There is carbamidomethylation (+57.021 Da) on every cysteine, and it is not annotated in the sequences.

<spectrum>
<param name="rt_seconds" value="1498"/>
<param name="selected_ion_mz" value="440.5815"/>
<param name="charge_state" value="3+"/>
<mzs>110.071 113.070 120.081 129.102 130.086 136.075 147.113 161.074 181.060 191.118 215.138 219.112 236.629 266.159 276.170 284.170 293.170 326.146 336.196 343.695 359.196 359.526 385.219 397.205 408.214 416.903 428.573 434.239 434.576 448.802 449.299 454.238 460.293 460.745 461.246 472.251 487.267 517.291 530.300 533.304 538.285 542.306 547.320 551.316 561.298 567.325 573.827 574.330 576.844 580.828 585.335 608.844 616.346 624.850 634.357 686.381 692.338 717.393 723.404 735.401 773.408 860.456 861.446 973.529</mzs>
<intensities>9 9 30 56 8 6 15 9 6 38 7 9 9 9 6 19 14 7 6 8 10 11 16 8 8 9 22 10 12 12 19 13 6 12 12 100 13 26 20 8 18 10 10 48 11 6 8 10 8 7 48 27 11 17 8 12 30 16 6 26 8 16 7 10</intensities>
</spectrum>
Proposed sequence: AFKLSSTLSTHK - 0.99
Modifications: none | Mass error: -1.4 ppm | Explained intensity: 69% | Backbone bonds with an ion: 11 of 11
Identified fragments: y1 +K = 147.113, y2 +H = 284.170, y3 +T = 385.219, y4 +S = 472.251, y4²⁺ = 236.629, y5 +L = 585.335, y5²⁺ = 293.170, y6 +T = 686.381, y6²⁺ = 343.695, y7 +S = 773.408, y8 +S = 860.456, y9 +L = 973.529, y9²⁺ = 487.267, y10²⁺ +K = 551.316, y11²⁺ +F = 624.850, y11³⁺ = 416.903, b2 +AF = 219.112, b4 +KL = 460.293, b5 +S = 547.320, b6 +S = 634.357, b7 +T = 735.401, y1-H2O = 129.102, y1-NH3 = 130.086, y2-H2O = 266.159, y4-H2O = 454.238, y5-H2O = 567.325, y10-H2O²⁺ = 542.306, b5-NH3 = 530.300, b6-H2O = 616.346, b7-H2O = 717.393, b7-H2O²⁺ = 359.196, a2 = 191.118, p-H2O³⁺ = 434.576, int TL = 215.138, int FK = 276.170, int STH = 326.146, immonium H = 110.071, immonium F = 120.081

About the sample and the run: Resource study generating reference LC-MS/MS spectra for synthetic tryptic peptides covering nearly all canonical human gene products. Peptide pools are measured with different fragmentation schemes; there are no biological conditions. The sample: run type: standard. How were the ions fragmented? By HCD. These are synthetic peptides, not a digest.